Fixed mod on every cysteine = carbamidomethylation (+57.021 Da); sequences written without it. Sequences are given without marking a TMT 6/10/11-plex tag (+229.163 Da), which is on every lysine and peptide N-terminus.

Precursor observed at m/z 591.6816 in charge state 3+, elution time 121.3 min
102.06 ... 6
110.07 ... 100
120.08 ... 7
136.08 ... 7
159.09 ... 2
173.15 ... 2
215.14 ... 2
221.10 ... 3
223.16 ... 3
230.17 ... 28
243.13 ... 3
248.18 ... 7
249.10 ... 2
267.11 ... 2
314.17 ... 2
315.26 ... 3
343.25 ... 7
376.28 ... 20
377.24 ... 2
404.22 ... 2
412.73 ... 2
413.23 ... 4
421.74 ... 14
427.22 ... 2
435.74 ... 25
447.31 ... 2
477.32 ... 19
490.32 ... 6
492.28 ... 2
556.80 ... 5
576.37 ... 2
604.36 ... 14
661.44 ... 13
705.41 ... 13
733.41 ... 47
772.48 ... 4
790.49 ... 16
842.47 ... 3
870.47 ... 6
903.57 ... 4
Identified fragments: imm E 102.06, imm H 110.07, imm F 120.08, internal LT 215.14, whole tag 230.17, internal IE 243.13, internal EH-H2O 249.10, internal EH 267.11, internal IEA 314.17, a1 315.26, b1 343.25, y1 376.28, b5-NH3^2 427.22, b5^2 435.74, y2 477.32, b2 490.32, b6^2 492.28, b7^2 556.80, a3 576.37, b3 604.36, y4 661.44, a4 705.41, b4 733.41, y5-H2O 772.48, y5 790.49, a5 842.47, b5 870.47, y6 903.57
Suggested sequence: LFNEHIEALTK
P(correct): 99%
Close rivals: n/a
Mods: only the fixed ones
Chemical formula: C76[13C]8H135N17[15N]2O22
Calculated mass: 1772.0238 Da
Precursor error: -0.5 ppm
Share of listed intensity explained: 88%
Protein: Transcription elongation regulator 1 (Tcerg1, Q8CGF7)
Position in protein: 947-957
Species: Mus musculus
Order taken from the database: A8-L9

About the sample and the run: Sample: Mus musculus. Primary mouse lung fibroblasts were adapted for two weeks to different temperatures and medium osmolarities to study proteome and phosphoproteome adaptation to changes in water potential. Ten samples (five conditions in duplicate) were TMT-labelled, pooled and fractionated. Recorded for this sample: material: primary lung fibroblasts; tmt channels: control, hypoosmotic, hyperosmotic, low temperature, high temperature (duplicates) mixed in one run. The enzyme used for digestion was trypsin. Peptides were fragmented with HCD and the spectra were recorded on Q Exactive.